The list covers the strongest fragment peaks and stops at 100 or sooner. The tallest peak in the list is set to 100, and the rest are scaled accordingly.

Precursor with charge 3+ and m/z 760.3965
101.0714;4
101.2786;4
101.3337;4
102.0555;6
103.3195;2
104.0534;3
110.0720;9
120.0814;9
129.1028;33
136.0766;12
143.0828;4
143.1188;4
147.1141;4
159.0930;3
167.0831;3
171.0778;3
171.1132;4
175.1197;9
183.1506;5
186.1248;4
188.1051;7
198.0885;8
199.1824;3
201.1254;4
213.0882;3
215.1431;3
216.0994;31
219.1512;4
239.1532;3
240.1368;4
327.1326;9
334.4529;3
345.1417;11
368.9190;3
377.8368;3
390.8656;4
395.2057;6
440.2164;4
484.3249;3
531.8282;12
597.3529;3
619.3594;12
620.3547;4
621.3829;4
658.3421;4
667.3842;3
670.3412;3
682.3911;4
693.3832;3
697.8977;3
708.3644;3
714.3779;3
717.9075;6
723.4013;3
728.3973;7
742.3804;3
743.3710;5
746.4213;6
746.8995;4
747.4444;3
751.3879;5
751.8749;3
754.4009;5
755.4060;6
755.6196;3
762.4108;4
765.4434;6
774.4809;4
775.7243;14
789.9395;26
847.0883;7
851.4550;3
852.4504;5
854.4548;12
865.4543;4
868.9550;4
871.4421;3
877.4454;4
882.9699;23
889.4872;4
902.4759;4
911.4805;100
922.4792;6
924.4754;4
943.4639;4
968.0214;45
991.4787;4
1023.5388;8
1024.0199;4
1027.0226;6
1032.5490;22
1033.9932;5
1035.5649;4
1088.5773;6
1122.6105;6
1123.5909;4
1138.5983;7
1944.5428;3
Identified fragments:
y1 +R: 175.1197
y9++: 531.8282
y12++ +GVD: 667.3842
y13++ +T: 717.9075
y15++ +GS: 789.9395
y16++ +E: 854.4548
y17++ +G: 882.9699
y18++ +G: 911.4805
y19++ +L: 968.0214
y20++ +E: 1032.5490
b2 +NT: 216.0994
b3 +E: 345.1417
y18-H2O++: 902.4759
y20-H2O++: 1023.5388
y20-NH3++: 1024.0199
b2-H2O: 198.0885
b3-H2O: 327.1326
b4-H2O: 440.2164
a2: 188.1051
p-H2O+++: 754.4009
int LG-CO: 143.1188
int LG: 171.1132
int LRTL: 484.3249
imm(E): 102.0555
imm(Y): 136.0766
Likeliest peptide: NTELGGEGSTGVDYLRTLAVAR, probability 90%
Modified residues: none; Formula: C96H159N29O35; Precursor error: +5.4 ppm; Matched intensity: 52%; Bond coverage: 10 of 21; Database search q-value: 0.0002; From protein: Cyclic dehypoxanthine futalosine synthase (mqnC, A0A8S0VXA0); Protein positions: 255-276; Taxon: Acididesulfobacillus acetoxydans; Measured neutral mass: 2278.168 Da

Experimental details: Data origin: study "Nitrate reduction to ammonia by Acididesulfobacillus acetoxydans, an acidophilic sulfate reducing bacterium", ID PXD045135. The sample was obtained from Acididesulfobacillus acetoxydans. Proteins were digested with trypsin. Instrument = Orbitrap Exploris 480; fragmentation = HCD.